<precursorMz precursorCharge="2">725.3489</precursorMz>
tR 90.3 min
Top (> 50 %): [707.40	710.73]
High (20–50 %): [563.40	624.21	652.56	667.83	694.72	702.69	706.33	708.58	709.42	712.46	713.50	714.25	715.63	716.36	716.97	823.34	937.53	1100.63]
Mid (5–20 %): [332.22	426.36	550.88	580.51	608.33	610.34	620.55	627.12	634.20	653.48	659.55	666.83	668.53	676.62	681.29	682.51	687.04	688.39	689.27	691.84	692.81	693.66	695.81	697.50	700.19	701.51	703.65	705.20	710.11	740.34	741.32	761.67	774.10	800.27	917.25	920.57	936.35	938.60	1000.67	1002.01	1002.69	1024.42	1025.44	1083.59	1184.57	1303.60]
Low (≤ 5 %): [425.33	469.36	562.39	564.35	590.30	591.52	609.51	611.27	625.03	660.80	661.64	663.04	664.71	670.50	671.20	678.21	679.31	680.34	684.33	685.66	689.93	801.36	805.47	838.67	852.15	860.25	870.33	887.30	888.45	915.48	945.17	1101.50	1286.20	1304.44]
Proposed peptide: DSFYNIFHC[+57.0215]LK[+6.0201]
Probability: 99%
Modifications: carbamidomethylation on C9 and a heavy SILAC label on K11
Formula: C61[13C]6H94N16O18S
Theoretical neutral mass: 1448.6854 Da
Precursor mass error: -1.5 ppm
Cleavages seen: 8 of 10
Protein match: Diphthine--ammonia ligase (DPH6, Q12429)
Position in protein: 12-22
Organism: Saccharomyces cerevisiae
Order taken from the database: S2-F3, L10-K11
Matched peaks: 332.22 -> b3-H2O | 426.36 -> y3 | 550.88 -> y8^2 | 563.40 -> y4 | 564.35 -> y4 iso1 | 610.34 -> b5-NH3 | 667.83 -> y10^2 | 710.73 -> y5 | 716.36 -> precursor-H2O^2 | 740.34 -> b6 | 823.34 -> y6 | 870.33 -> b7-NH3 | 887.30 -> b7 | 920.57 -> y7-NH3 | 937.53 -> y7 | 938.60 -> y7 iso1 | 1024.42 -> b8 | 1025.44 -> b8 iso1 | 1083.59 -> y8-NH3 | 1100.63 -> y8 | 1101.50 -> y8 iso1 | 1184.57 -> b9

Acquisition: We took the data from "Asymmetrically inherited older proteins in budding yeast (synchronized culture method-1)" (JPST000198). The sample is from Saccharomyces cerevisiae. The sample was digested using trypsin. Recorded on LTQ Orbitrap. Fragment tolerance: 0.5 m/z.